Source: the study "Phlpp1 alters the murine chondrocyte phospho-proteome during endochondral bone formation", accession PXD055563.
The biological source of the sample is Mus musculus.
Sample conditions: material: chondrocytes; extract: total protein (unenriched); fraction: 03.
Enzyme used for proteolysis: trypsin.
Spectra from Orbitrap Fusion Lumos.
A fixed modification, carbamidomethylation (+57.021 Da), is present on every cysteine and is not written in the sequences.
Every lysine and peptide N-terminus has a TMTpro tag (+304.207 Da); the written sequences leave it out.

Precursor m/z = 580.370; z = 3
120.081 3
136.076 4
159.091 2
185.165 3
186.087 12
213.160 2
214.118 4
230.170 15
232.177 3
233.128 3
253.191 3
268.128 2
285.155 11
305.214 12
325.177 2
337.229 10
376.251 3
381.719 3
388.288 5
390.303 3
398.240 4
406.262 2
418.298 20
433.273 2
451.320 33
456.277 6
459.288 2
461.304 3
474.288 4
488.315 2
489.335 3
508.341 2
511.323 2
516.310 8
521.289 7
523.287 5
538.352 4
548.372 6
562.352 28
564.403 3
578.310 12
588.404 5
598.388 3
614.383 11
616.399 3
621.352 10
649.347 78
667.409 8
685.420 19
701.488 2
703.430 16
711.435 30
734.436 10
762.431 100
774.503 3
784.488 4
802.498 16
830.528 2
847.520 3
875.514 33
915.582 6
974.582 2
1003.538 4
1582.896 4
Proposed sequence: LPTSVLLPYK, 99%
Mods: only the fixed ones | Chemical formula: C71[13C]14H141N13[15N]4O20 | Share of listed intensity explained: 34% | Bond coverage: 8 of 9 | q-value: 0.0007 | From protein: MMS19 nucleotide excision repair protein homolog (Mms19, Q9D071) | Position in protein: 985-994 | Species: Mus musculus | Order not shown by the fragments: P2-T3
Fragment ions:
120.081 3 unknown
136.076 4 immonium Y
159.091 2 unknown
185.165 3 unknown
186.087 12 unknown
213.160 2 unknown
214.118 4 unknown
230.170 15 unknown
232.177 3 unknown
233.128 3 unknown
253.191 3 unknown
268.128 2 unknown
285.155 11 unknown
305.214 12 whole tag
325.177 2 unknown
337.229 10 unknown
376.251 3 unknown
381.719 3 unknown
388.288 5 unknown
390.303 3 a1
398.240 4 unknown
406.262 2 unknown
418.298 20 b1
433.273 2 unknown
451.320 33 y1
456.277 6 unknown
459.288 2 unknown
461.304 3 unknown
474.288 4 unknown
488.315 2 unknown
489.335 3 unknown
508.341 2 unknown
511.323 2 unknown
516.310 8 unknown
521.289 7 unknown
523.287 5 unknown
538.352 4 unknown
548.372 6 unknown
562.352 28 y7^2+
564.403 3 unknown
578.310 12 unknown
588.404 5 a3
598.388 3 b3-18
614.383 11 y2
616.399 3 b3
621.352 10 unknown
649.347 78 unknown
667.409 8 unknown
685.420 19 b4-18
701.488 2 unknown
703.430 16 b4
711.435 30 y3
734.436 10 unknown
762.431 100 unknown
774.503 3 a5
784.488 4 b5-18
802.498 16 b5
830.528 2 unknown
847.520 3 unknown
875.514 33 unknown
915.582 6 b6
974.582 2 unknown
1003.538 4 unknown
1582.896 4 unknown